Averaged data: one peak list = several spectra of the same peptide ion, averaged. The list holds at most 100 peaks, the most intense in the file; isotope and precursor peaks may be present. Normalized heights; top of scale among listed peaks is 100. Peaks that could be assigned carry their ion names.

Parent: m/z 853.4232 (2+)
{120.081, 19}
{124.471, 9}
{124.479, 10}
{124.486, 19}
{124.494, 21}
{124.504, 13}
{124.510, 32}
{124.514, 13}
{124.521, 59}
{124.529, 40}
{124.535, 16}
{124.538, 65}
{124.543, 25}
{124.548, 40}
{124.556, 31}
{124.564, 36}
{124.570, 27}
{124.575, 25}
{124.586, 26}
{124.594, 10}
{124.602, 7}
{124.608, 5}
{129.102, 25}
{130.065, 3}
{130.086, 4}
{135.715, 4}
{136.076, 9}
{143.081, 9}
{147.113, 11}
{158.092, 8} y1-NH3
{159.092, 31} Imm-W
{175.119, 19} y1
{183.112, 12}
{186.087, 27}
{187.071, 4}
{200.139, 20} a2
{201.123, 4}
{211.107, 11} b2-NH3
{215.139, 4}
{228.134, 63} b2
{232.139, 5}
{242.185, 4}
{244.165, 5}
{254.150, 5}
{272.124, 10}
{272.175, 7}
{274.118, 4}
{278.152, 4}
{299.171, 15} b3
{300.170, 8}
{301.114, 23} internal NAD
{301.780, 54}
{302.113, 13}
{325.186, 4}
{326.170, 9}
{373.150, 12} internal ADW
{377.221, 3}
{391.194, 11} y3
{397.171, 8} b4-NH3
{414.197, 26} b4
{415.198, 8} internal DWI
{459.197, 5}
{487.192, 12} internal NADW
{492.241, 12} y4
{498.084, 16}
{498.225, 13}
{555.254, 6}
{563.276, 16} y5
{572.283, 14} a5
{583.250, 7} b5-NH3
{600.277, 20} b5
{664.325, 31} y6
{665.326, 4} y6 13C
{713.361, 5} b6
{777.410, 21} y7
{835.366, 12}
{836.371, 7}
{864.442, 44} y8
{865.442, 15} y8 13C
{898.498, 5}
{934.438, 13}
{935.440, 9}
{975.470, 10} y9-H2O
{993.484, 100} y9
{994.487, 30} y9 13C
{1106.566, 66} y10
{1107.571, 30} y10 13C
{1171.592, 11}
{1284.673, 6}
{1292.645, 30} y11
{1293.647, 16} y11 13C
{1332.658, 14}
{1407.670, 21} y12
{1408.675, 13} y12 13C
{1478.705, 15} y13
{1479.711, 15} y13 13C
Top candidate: INADWIESLTATSER
P(correct): 99%
Other candidates: none close
Chemical formula: C73H116N20O27 | Calculated mass: 1704.8319 Da | Share of listed intensity explained: 47% | Bonds covered: 12 of 14

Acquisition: The sample was sourced from Escherichia coli. Ion dissociation was performed by HCD.